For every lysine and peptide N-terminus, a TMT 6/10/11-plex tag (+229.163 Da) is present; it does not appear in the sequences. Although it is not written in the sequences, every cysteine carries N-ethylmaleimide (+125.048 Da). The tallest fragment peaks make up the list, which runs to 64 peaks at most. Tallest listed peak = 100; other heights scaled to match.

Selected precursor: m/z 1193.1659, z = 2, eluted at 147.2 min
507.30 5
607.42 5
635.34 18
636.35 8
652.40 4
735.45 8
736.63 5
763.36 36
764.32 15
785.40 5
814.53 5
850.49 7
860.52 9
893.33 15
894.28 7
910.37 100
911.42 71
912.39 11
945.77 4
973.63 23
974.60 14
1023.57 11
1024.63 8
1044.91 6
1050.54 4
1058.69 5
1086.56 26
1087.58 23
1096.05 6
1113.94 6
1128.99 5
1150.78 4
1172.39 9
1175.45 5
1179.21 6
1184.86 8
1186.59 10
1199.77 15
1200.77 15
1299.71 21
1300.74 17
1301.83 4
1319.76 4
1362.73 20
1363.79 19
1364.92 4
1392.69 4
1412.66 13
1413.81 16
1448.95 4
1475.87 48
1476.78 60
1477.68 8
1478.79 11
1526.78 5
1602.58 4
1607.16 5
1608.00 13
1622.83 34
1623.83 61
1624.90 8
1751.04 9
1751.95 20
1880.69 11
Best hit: LYEQPILIYIPPCAELR - 99%
Modified residues: only the fixed ones | Elemental formula: C110[13C]4H178N23[15N]O29S | Calculated mass: 2384.3017 Da | Precursor mass error: +6.5 ppm | Source protein: Acetyl-CoA carboxylase 2 (Acacb, E9Q4Z2) | Precursor neutral mass: 2384.317 Da | Order not fixed by the main ion series: L1-E3, P11-R17
Assignments: y7 910.37; y8 1023.57; y9 1186.59; y10 1299.71; y11 1412.66; y13 1622.83; y14 1751.04; b3 635.34; b4 763.36; b5 860.52; b6 973.63; b7 1086.56; b8 1199.77; b9 1362.73; b10 1475.87; y7-NH3 893.33; a3 607.42; a4 735.45; a7 1058.69; precursor-NH3 2+ 1184.86; b3 iso1 636.35; b4 iso1 764.32; y7-NH3 iso1 894.28; y7 iso1 911.42; b6 iso1 974.60; y8 iso1 1024.63; y10 iso1 1300.74; b9 iso1 1363.79

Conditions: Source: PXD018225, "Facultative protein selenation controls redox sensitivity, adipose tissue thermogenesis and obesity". Source species: Mus musculus. Proteolysis was carried out with trypsin. Precursors were fragmented using CID; instrument: LTQ Orbitrap Velos. The fragment scans are low resolution (about ±0.5 m/z).